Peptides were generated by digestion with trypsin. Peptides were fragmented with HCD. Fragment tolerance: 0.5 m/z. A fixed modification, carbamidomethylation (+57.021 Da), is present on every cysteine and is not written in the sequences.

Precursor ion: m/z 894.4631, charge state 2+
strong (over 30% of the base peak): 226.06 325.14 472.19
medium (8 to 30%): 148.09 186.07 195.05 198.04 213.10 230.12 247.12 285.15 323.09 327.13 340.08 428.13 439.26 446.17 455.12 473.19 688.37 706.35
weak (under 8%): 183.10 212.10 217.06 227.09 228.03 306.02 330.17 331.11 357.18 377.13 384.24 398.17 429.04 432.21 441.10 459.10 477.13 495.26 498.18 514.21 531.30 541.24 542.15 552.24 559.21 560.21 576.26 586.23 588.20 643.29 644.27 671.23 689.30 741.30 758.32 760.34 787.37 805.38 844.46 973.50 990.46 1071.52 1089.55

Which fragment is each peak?
* 148.09 = y1
* 247.12 = y2
* 472.19 = y4
* 586.23 = y5
* 230.12 = b2
* 331.11 = b3
* 446.17 = b4
* 559.21 = b5
* 706.35 = b6
* 805.38 = b7
* 990.46 = b9
* 1089.55 = b10
* 357.18 = y3-H2O
* 455.12 = y4-NH3
* 212.10 = b2-H2O
* 213.10 = b2-NH3
* 428.13 = b4-H2O
* 541.24 = b5-H2O
* 688.37 = b6-H2O
* 787.37 = b7-H2O
* 844.46 = b8-H2O
* 973.50 = b9-NH3
* 1071.52 = b10-H2O
* 531.30 = a5
* 473.19 = y4 M+1

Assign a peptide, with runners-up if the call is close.
TQTDLFVGQVLNPQVE
Match confidence: confident, 99%
Runners-up: none found